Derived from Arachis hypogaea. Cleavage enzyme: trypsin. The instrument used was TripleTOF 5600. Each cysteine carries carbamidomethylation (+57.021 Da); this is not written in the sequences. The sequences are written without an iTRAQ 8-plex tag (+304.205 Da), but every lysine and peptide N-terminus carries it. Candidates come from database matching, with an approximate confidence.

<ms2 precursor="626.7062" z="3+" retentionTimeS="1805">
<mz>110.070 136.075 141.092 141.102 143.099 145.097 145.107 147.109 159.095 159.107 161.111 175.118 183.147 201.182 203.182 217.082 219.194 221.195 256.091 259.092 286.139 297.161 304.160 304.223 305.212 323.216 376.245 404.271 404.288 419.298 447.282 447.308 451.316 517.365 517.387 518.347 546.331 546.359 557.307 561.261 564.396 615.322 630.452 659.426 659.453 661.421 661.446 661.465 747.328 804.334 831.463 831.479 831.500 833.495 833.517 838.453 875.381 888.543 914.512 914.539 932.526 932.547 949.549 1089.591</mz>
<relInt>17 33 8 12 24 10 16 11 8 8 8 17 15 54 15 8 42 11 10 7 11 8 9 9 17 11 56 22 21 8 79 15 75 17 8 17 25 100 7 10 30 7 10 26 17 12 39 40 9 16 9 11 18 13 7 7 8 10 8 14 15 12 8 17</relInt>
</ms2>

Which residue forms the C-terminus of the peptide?
Lysine (K)

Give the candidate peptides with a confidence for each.
AAVIGDTIGDPLK, 99%

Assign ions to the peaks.
ion	m/z
y_1	451.32
y_2	564.40
y_3	661.45
y_5	833.50
b_1	376.25
b_2	447.28
b_4	659.43
b_6	831.48
b_7	932.53
b_7-H2O	914.51
internal-IGD	286.14
tag ion	305.21

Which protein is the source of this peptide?
H(+)-exporting diphosphatase (Ahy_A09g046664, A0A445BQJ6), residues 724 to 736 (not unique: other genes encoding it, 2).

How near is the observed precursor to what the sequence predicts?
The deviation from the calculated m/z of 626.7101 is -6.2 ppm.

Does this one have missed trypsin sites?
None present.

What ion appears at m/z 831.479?
The m/z 831.479 peak is b_6, meaning the first 6 residues (AAVIGD), charge 1+.